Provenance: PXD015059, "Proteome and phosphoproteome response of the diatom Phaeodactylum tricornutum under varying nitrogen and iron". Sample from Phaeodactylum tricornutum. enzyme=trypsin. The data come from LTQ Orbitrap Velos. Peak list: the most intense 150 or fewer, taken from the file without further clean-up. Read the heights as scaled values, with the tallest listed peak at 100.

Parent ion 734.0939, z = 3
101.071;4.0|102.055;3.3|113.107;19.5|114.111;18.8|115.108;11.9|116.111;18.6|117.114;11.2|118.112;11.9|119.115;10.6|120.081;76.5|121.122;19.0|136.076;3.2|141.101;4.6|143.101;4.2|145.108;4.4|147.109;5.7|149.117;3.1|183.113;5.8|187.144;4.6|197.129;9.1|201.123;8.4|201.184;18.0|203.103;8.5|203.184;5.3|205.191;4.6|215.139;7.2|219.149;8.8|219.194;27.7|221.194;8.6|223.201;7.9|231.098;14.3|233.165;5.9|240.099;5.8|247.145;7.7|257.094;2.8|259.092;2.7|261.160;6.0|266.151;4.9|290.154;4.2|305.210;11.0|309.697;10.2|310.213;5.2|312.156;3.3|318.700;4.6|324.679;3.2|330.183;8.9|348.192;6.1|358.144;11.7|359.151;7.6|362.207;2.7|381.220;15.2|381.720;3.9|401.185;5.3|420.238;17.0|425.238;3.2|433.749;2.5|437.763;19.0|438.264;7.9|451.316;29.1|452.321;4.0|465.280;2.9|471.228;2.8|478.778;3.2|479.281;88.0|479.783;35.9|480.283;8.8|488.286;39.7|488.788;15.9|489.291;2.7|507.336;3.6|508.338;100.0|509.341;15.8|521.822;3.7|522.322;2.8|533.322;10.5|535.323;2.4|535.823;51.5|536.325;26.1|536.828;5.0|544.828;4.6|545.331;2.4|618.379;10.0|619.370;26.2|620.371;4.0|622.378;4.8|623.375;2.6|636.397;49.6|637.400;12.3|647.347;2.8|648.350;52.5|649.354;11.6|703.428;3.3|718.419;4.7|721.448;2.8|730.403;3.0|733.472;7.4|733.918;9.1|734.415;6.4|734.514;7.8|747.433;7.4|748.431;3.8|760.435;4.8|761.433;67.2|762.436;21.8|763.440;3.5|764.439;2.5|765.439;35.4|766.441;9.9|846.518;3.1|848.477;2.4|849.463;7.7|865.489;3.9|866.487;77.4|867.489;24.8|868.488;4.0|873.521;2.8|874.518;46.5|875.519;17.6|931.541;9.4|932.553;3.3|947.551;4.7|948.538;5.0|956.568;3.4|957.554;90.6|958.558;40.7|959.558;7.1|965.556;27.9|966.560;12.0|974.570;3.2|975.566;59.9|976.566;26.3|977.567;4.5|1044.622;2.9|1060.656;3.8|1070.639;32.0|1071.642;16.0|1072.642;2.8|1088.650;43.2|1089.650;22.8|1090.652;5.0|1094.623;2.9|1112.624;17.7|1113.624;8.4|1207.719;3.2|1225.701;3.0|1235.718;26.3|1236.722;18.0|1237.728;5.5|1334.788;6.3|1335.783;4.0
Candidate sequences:
1. [+304.2054]-DIDLLTLFVTEQGK[+304.2054] | 0.99
Mass error: -0.6 ppm
Backbone bonds with an ion: 13 of 13
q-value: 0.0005
From protein: Small ribosomal subunit protein bS18c (rps18, A0T0D4)
Residues: 21-34
Organism: Phaeodactylum tricornutum
Ion assignments: 101.071 (imm(Q)), 102.055 (imm(E)), 113.107 (reporter ion), 114.111 (reporter ion), 115.108 (reporter ion), 116.111 (reporter ion), 117.114 (reporter ion), 118.112 (reporter ion), 119.115 (reporter ion), 121.122 (reporter ion), 183.113 (int VT-H2O), 187.144 (int LT-CO), 197.129 (int LT-H2O), 201.123 (int VT), 203.103 (int TE-CO), 215.139 (int LT), 219.149 (int FV-CO), 231.098 (int TE), 233.165 (int LF-CO), 247.145 (int FV), 261.160 (int LF), 305.210 (intact tag), 318.700 (y_3++), 330.183 (int FVT-H2O), 348.192 (int FVT), 362.207 (int TLF), 420.238 (b_1), 425.238 (y_5-NH3++), 433.749 (y_5++), 451.316 (y_1), 452.321 (y_1 iso1), 508.338 (y_2), 509.341 (y_2 iso1), 533.322 (b_2), 619.370 (y_3-NH3), 620.371 (y_3-NH3 iso1), 636.397 (y_3), 637.400 (y_3 iso1), 648.350 (b_3), 649.354 (b_3 iso1), 747.433 (y_4-H2O), 748.431 (y_4-H2O iso1), 761.433 (b_4), 762.436 (b_4 iso1), 763.440 (b_4 iso2), 764.439 (b_4 iso3), 765.439 (y_4), 766.441 (y_4 iso1), 846.518 (a_5), 848.477 (y_5-H2O), 849.463 (y_5-NH3), 866.487 (y_5), 867.489 (y_5 iso1), 868.488 (y_5 iso2), 874.518 (b_5), 875.519 (b_5 iso1), 947.551 (y_6-H2O), 957.554 (b_6-H2O), 958.558 (b_6-H2O iso1), 959.558 (b_6-H2O iso2), 965.556 (y_6), 966.560 (y_6 iso1), 975.566 (b_6), 976.566 (b_6 iso1), 977.567 (b_6 iso2), 1060.656 (a_7), 1070.639 (b_7-H2O), 1071.642 (b_7-H2O iso1), 1072.642 (b_7-H2O iso2), 1088.650 (b_7), 1089.650 (b_7 iso1), 1090.652 (b_7 iso2), 1094.623 (y_7-H2O), 1112.624 (y_7), 1113.624 (y_7 iso1), 1207.719 (a_8), 1225.701 (y_8), 1235.718 (b_8), 1236.722 (b_8 iso1), 1237.728 (b_8 iso2), 1334.788 (b_9), 1335.783 (b_9 iso1)